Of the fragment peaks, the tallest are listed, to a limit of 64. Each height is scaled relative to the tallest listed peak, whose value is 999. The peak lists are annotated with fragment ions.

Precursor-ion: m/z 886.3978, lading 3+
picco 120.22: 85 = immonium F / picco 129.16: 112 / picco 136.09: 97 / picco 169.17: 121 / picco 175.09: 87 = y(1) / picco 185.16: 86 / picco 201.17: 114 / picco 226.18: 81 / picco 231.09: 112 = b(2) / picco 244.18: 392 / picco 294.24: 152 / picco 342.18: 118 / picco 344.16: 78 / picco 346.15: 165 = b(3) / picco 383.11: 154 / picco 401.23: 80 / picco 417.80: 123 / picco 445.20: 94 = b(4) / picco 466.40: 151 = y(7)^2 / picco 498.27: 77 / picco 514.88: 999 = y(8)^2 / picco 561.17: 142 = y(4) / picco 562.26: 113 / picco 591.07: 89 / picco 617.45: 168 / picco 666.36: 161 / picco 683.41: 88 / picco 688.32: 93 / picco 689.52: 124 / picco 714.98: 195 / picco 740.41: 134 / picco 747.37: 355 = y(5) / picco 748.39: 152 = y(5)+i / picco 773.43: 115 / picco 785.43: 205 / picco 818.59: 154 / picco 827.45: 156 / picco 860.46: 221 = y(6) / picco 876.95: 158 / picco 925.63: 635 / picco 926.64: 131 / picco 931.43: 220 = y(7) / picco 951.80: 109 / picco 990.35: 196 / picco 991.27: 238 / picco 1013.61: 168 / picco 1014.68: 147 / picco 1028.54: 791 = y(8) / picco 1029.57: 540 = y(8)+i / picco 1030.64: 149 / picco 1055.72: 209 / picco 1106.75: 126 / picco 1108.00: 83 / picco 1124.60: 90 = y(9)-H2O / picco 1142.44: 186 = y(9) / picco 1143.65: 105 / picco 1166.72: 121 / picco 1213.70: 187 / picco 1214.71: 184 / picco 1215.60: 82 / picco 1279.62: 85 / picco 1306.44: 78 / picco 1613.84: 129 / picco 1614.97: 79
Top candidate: TEDVMFISDNESFNPALWEEQR (probable, 90%)
Precursor mass error: -1.3 ppm; Protein match: Erbin (Erbin, Q80TH2); Position in protein: 433-454; Taxon: Mus musculus; Precursor neutral mass: 2656.172 Da

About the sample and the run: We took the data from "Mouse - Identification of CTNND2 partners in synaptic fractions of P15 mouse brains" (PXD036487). Origin (species): Mus musculus. The study seeks binding partners of the synaptic protein CTNND2 (delta-catenin) in developing synapses. Synaptic membrane fractions from postnatal day 15 mouse brains were immunoprecipitated with an anti-CTNND2 antibody or control rabbit IgG, and the bound proteins were identified by LC-MS/MS. The sample was digested using trypsin. The instrument was Orbitrap Fusion, and the fragmentation method was HCD. Fragment m/z values are accurate only to about 0.5.